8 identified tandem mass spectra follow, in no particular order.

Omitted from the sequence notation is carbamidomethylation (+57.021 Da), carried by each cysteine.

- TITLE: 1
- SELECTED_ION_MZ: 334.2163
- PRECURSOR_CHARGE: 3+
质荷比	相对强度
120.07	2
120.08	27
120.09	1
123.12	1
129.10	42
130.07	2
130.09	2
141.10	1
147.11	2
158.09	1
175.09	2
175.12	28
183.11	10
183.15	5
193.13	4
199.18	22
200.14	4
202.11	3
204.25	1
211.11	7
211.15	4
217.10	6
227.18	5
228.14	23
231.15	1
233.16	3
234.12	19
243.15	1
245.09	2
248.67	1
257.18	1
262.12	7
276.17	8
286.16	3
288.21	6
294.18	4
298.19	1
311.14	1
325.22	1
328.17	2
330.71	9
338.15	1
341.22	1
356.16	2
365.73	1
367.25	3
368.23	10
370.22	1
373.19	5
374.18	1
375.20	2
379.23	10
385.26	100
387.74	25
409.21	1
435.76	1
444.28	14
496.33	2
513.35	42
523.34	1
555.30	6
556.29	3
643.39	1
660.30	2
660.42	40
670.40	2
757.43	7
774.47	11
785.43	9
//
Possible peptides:
#1 LLNFKPLR (confident, 99%)
Error: +4.1 ppm
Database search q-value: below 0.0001
Observed mass: 999.627 Da
Fragment annotation:
mz,ion
385.26,y3
513.35,y4
660.42,y5
175.12,y1
120.08,F immonium
387.74,y6²⁺
228.14,LN internal
199.18,a2
444.28,y7²⁺
774.47,y6
368.23,y3-NH3
379.23,y6-NH3²⁺
330.71,y5²⁺
276.17,FK internal
757.43,y6-NH3
288.21,y2
183.15,PL-CO internal
227.18,b2
200.14,LN-CO internal
193.13,y3²⁺
211.15,PL internal
367.25,y3-H2O
375.20,LNF internal
496.33,y4-NH3
248.67,y4-NH3²⁺
257.18,y4²⁺
158.09,y1-NH3
643.39,y5-NH3
435.76,y7-NH3²⁺
341.22,b3

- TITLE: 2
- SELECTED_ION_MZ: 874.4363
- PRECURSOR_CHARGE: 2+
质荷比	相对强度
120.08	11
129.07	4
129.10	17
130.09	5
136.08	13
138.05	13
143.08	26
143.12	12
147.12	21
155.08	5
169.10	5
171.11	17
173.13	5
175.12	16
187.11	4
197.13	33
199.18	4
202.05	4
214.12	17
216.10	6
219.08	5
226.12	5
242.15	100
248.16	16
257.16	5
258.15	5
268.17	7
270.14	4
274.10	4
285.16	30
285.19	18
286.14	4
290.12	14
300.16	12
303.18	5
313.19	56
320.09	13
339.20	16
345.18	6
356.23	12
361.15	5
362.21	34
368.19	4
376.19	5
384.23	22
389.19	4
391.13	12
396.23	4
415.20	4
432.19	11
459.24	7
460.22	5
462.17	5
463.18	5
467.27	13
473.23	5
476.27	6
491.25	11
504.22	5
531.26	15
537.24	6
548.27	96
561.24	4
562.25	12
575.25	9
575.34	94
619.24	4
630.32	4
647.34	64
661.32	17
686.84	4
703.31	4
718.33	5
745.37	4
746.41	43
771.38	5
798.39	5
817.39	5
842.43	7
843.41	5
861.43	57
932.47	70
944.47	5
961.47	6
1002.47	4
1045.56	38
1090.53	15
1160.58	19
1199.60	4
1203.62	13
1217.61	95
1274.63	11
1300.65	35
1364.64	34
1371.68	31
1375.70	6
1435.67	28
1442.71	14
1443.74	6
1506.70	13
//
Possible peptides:
#1 AAVAAM(ox)GDLADVVGENTK (confident, 99%)
Error: +7.0 ppm
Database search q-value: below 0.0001
Observed mass: 1746.858 Da
Fragment annotation:
mz,ion
242.15,b3
548.27,y5
1217.61,y12
932.47,y9
647.34,y6
861.43,y8
313.19,b4
746.41,y7
1045.56,y10
1300.65,y13-CH4SO
1364.64,y13
362.21,y3
1371.68,y14-CH4SO
1435.67,y14
143.08,b2
384.23,b5
147.12,y1
1160.58,y11
285.19,a4
129.10,y1-H2O
171.11,AV internal
248.16,y2
531.26,b6
290.12,AAM(ox) internal
1442.71,y15-CH4SO
320.09,M(ox)GD internal
1506.70,y15
467.27,b6-CH4SO
300.16,DLA internal
143.12,AV-CO internal
356.23,a5
391.13,AM(ox)GD internal
491.25,y4
842.43,precursor-CH4SO²⁺
345.18,y3-NH3
216.10,NT internal
473.23,y4-H2O
843.41,y8-H2O
130.09,y1-NH3
798.39,b9-H2O
219.08,AM(ox) internal
286.14,GDL internal
1199.60,y12-H2O
703.31,b8
1002.47,b11
630.32,y6-NH3
389.19,VAAM(ox) internal

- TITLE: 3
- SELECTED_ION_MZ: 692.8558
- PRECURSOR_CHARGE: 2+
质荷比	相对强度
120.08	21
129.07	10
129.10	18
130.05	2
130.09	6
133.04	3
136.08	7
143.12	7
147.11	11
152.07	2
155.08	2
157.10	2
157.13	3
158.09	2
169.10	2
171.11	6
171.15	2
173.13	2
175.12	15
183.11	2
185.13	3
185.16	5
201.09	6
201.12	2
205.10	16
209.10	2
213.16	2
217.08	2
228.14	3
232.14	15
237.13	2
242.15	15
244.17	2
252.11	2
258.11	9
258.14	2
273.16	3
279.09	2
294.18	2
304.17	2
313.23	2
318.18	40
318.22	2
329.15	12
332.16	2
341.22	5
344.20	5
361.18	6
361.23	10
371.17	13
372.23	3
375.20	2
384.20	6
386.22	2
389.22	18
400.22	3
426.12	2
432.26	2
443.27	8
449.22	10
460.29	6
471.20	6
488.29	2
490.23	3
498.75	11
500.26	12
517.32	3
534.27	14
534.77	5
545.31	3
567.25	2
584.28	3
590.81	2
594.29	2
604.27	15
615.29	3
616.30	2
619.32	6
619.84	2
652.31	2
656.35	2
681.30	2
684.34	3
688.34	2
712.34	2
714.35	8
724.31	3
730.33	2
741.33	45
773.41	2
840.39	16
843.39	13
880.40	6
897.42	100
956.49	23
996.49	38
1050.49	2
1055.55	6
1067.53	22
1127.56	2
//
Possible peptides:
#1 FGLAVGVHNEEGR (confident, 99%)
Error: +5.4 ppm
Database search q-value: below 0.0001
Observed mass: 1383.697 Da
Fragment annotation:
mz,ion
897.42,y8
741.33,y6
318.18,b3
996.49,y9
1067.53,y10
120.08,F immonium
129.10,VG-CO internal
389.22,b4
205.10,b2
840.39,y7
175.12,y1
242.15,GLA internal
232.14,y2
604.27,y5
534.27,y10²⁺
371.17,y6²⁺
498.75,y9²⁺
449.22,y8²⁺
361.23,a4
143.12,GL-CO internal
361.18,y3
619.32,y12²⁺
460.29,a5
171.11,GL internal
880.40,y8-NH3
341.22,GLAV internal
517.32,a6
157.13,LA-CO internal
228.14,AVG internal
185.13,LA internal
545.31,b6
490.23,y4
684.34,precursor-NH3²⁺
724.31,y6-NH3
158.09,y1-NH3
590.81,y11²⁺
252.11,HN internal
1050.49,y10-NH3
237.13,VH internal
488.29,b5
157.10,VG internal

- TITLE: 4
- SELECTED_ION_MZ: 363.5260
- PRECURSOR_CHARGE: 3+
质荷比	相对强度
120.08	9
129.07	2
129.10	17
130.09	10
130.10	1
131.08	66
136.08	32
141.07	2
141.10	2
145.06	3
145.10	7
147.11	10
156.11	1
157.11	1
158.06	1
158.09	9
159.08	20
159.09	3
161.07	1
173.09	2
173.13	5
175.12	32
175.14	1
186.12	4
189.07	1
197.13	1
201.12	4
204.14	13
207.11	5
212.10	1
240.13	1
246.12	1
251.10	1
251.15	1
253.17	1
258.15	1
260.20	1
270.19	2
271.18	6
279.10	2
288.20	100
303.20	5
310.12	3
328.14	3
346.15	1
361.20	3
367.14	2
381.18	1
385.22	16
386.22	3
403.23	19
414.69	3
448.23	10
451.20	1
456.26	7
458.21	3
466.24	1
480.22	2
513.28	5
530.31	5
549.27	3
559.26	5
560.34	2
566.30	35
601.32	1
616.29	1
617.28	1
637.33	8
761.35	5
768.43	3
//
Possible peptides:
#1 RLDAGQSWR (confident, 99%)
Error: +3.6 ppm
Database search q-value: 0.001
Observed mass: 1087.556 Da
Fragment annotation:
mz,ion
175.12,y1
385.22,b3
448.23,y3
158.09,y1-NH3
456.26,b4
513.28,b5
559.26,y4-NH3
159.09,W immonium
361.20,y2
270.19,b2
157.11,y1-H2O
616.29,y5-NH3
253.17,b2-NH3

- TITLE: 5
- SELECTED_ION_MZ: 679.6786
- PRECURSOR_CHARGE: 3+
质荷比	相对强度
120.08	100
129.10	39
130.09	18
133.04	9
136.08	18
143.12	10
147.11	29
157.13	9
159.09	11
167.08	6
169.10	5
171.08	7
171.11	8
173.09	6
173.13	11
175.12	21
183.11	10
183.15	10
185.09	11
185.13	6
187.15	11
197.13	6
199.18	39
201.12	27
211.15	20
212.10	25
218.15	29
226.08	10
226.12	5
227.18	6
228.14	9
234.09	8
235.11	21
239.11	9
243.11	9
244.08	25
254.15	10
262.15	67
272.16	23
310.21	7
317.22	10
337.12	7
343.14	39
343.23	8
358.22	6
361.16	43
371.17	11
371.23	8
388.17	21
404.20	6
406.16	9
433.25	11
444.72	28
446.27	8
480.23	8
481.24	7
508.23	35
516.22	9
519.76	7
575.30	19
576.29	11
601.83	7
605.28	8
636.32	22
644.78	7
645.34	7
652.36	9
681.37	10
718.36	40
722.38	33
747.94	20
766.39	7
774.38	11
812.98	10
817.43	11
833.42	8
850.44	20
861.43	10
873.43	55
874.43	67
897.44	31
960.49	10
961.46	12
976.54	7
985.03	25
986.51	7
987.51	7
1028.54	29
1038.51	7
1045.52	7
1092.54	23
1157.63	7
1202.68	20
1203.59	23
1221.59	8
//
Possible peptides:
#1 CTVFPLVQNQQFEEVAK (confident, 99%)
Error: +5.0 ppm
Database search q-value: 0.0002
Observed mass: 2036.014 Da
Fragment annotation:
mz,ion
120.08,F immonium
361.16,b3
718.36,b6
343.14,b3-H2O
129.10,y1-H2O
508.23,b4
722.38,y6
147.11,y1
218.15,y2
201.12,y2-NH3
244.08,b2-H2O
1092.54,y9
850.44,y7
575.30,y5
130.09,y1-NH3
961.46,y8-NH3
817.43,b7
371.17,QNQ internal
317.22,y3
960.49,y8-H2O
406.16,FEE internal
133.04,a1
605.28,b5
480.23,a4
446.27,y4
234.09,a2
310.21,PLV internal
481.24,y8-NH3²⁺
358.22,FPL internal

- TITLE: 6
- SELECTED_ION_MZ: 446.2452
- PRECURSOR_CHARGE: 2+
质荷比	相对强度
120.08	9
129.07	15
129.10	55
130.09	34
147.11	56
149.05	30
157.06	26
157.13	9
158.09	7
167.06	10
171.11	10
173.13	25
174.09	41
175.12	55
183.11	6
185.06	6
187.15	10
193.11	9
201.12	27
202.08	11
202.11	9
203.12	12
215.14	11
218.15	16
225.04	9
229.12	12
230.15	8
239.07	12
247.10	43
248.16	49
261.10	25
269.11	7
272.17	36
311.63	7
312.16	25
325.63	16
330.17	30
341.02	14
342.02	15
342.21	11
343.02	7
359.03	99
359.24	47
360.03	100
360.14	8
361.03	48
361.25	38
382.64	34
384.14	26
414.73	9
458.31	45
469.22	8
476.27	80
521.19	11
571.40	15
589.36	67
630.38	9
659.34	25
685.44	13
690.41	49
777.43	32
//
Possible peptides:
#1 NSTIDLTK (confident, 99%)
Error: +5.5 ppm
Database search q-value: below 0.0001
Observed mass: 890.476 Da
Fragment annotation:
mz,ion
476.27,y4
589.36,y5
147.11,y1
129.10,y1-H2O
248.16,y2
690.41,y6
174.09,a2
361.25,y3
130.09,y1-NH3
330.17,TID internal
312.16,TID-H2O internal
202.08,b2
230.15,y2-H2O
185.06,b2-NH3

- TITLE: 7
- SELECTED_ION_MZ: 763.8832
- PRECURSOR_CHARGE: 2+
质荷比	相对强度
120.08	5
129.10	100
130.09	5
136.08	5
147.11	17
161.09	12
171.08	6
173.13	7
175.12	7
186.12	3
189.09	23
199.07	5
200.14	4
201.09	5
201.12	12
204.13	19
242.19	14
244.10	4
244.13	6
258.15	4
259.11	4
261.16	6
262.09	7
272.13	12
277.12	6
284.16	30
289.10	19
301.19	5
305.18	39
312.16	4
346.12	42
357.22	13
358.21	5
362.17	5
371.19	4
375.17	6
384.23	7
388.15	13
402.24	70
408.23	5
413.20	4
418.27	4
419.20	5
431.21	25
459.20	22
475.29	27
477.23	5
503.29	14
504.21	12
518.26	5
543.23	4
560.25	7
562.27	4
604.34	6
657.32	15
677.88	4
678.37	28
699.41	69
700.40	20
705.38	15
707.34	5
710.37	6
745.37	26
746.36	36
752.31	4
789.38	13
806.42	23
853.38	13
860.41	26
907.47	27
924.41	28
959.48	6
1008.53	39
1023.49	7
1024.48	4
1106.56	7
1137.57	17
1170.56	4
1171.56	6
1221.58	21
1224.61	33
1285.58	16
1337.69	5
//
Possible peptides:
#1 LKDFVATM(ox)QSNEK (fairly confident, 90%)
Error: +4.7 ppm
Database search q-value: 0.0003
Observed mass: 1525.752 Da
Fragment annotation:
mz,ion
129.10,y1-H2O
924.41,y8
860.41,y8-CH4SO
1221.58,y11-CH4SO
147.11,y1
1137.57,b10
1285.58,y11
242.19,b2
789.38,y7-CH4SO
357.22,b3
853.38,y7
1106.56,y10-CH4SO
1023.49,y9
707.34,y12²⁺
120.08,F immonium
130.09,y1-NH3
477.23,y4
1170.56,y10
258.15,y2-H2O
Probable co-eluting peptide: TSLSETTTTTTPTGK, charge 2, m/z 763.38; its peaks: b2 189.09, y2 204.13, y3 305.18, y4 402.24, y5 503.29, y6 604.34, y7 705.38, y9 907.47, y10 1008.53, y12 1224.61, y13 1337.69

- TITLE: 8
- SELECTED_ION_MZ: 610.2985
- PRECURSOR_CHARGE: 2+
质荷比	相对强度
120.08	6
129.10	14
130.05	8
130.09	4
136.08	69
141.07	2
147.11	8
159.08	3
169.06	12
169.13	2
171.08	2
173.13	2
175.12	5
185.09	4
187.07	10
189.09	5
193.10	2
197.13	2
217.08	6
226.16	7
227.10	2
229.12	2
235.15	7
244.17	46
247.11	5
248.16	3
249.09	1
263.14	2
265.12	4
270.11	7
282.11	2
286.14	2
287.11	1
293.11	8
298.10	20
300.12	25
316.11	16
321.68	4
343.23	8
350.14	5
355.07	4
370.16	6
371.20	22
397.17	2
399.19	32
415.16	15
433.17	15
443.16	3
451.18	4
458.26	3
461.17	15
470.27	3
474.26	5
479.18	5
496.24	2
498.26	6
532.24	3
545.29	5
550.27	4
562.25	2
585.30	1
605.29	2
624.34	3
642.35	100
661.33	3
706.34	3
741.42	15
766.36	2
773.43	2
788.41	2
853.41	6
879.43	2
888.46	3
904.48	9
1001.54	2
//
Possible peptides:
#1 EGEYVPSDVPK (confident, 99%)
Error: +4.6 ppm
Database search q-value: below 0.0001
Observed mass: 1218.582 Da
Fragment annotation:
mz,ion
642.35,y6
136.08,Y immonium
244.17,y2
399.19,VPSD internal
300.12,PSD internal
298.10,b3-H2O
316.11,b3
741.42,y7
461.17,b4-H2O
129.10,y1-H2O
169.06,b2-H2O
187.07,b2
904.48,y8
293.11,EY internal
147.11,y1
343.23,y3
226.16,y2-H2O
235.15,YV-CO internal
350.14,GEY internal
479.18,b4
545.29,y5
321.68,y6²⁺
185.09,PS internal
451.18,a4
265.12,EY-CO internal
130.09,y1-NH3
624.34,y6-H2O
159.08,a2
458.26,y4
496.24,PSDVP internal
263.14,YV internal
282.11,PSD-H2O internal
197.13,VP internal
169.13,VP-CO internal

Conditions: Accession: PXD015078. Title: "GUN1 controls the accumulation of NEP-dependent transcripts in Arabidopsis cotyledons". The sample analysed here came from Arabidopsis thaliana. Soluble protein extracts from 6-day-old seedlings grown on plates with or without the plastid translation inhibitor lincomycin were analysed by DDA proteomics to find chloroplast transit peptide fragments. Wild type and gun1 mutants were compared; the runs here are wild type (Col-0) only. enzyme=trypsin. Spectrometer: Q Exactive.